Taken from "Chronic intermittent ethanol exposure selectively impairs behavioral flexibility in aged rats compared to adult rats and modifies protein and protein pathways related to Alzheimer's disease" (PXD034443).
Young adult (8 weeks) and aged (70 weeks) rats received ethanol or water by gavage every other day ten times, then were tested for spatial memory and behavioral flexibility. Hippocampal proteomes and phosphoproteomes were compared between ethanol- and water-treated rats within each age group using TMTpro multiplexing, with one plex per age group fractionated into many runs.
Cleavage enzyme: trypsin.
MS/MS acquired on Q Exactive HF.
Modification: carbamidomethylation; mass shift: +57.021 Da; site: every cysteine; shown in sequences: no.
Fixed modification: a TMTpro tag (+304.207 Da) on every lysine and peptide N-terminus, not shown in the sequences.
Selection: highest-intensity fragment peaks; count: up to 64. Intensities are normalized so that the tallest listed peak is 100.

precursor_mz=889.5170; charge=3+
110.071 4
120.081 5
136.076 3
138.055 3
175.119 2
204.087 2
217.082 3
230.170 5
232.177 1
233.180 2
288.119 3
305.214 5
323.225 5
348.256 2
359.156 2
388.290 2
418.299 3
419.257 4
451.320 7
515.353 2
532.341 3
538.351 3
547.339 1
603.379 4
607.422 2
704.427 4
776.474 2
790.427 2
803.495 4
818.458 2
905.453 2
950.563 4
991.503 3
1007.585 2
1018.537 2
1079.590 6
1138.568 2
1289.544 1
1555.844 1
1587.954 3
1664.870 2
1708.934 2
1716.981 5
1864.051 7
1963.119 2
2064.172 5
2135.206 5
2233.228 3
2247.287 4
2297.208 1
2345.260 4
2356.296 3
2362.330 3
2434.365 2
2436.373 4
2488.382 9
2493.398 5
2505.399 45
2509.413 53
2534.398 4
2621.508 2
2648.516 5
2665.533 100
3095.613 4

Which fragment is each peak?
451.32 → y1
1864.05 → y14
1079.59 → y7
1716.98 → y13
2064.17 → y16
2135.21 → y17
120.08 → immonium F
305.21 → tag ion
419.26 → b1
803.50 → b5
704.43 → b4
950.56 → b6
603.38 → b3
1587.95 → b12
532.34 → b2
538.35 → y2
1007.59 → b7
1963.12 → y15

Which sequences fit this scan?
  NLATVFGPTLLRPSEVESK - 0.99

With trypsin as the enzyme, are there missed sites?
Zero.